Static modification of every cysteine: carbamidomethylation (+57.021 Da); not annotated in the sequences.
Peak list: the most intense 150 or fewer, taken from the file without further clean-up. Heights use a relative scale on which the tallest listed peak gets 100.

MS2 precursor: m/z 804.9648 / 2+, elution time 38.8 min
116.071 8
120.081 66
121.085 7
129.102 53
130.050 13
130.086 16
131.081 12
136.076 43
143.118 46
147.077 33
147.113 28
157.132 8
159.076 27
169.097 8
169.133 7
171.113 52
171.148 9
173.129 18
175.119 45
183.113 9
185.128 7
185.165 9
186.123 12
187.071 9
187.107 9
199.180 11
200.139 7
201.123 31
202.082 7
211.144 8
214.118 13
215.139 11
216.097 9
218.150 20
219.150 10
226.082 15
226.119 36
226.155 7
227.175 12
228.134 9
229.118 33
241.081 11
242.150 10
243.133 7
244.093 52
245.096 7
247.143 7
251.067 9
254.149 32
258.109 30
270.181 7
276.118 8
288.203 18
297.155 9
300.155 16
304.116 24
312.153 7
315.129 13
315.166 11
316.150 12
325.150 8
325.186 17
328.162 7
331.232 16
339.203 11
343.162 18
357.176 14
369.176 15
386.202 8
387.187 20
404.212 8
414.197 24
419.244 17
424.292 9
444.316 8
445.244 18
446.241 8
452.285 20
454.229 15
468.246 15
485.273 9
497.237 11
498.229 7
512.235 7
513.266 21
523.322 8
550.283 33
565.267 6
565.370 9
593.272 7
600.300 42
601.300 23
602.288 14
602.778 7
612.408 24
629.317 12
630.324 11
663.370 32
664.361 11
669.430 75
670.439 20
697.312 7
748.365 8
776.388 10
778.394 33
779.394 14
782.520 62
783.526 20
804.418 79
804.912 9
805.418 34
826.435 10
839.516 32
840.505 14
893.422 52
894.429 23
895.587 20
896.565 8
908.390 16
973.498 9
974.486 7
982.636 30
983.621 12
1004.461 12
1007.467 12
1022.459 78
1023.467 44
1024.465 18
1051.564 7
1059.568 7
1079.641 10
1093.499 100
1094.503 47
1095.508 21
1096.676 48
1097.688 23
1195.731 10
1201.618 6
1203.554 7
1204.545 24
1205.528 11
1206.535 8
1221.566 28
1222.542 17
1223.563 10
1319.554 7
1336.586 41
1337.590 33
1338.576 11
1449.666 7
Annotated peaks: y(1)-H2O (129.10) | y(1)-NH3 (130.09) | a(2) (143.12) | y(1) (147.11) | b(2) (171.11) | y(2)-H2O (200.14) | y(2)-NH3 (201.12) | y(2) (218.15) | internal GPA (226.12) | internal NSI-H2O (297.16) | b(3) (300.16) | internal NSI (315.17) | internal VEN-H2O (325.15) | internal NVN (328.16) | y(3) (331.23) | internal IGPA (339.20) | internal VEN (343.16) | a(4) (386.20) | b(4) (414.20) | y(4) (444.32) | a(5) (485.27) | b(5) (513.27) | y(6) (612.41) | y(7) (669.43) | y(7) M+1 (670.44) | b(7)-NH3 (697.31) | y(8) (782.52) | y(8) M+1 (783.53) | y(9) (895.59) | y(10) (982.64) | y(11)-NH3 (1079.64) | y(11) (1096.68) | y(11) M+1 (1097.69) | y(12) (1195.73)
Peptide matches: {"AVENVNSIIGPALIAK": "highly likely, 90%"}
Molecular formula: C72H125N19O22 | Calculated mass: 1607.9247 Da | Share of listed intensity explained: 28% | Bonds covered: 13 of 15 | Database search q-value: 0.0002 | From protein: Enolase (PMEA_00028253, A0AAU9XQJ5) | Observed mass: 1607.915 Da | Stretches of unproven order: A1-V2, P11-A12
Likely also present: ASLDQAEDDIMMLR/2 at m/z 804.38, with b(2) (159.08) | y(1) (175.12) | y(2) (288.20) | b(4) (387.19) | y(3) (419.24) | y(4) (550.28) | y(5) (663.37) | y(6) (778.39) | y(7) (893.42) | y(8) (1022.46) | y(9) (1093.50) | y(10) (1221.57) | y(11) (1336.59) | y(12) (1449.67)

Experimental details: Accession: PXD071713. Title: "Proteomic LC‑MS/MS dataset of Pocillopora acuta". Sample organism: Pocillopora acuta. Conditions of this sample: material: whole larvae (pool of 10); time: planula larva. The proteins were cleaved with trypsin. Precursors were fragmented using HCD; instrument: Q Exactive HF.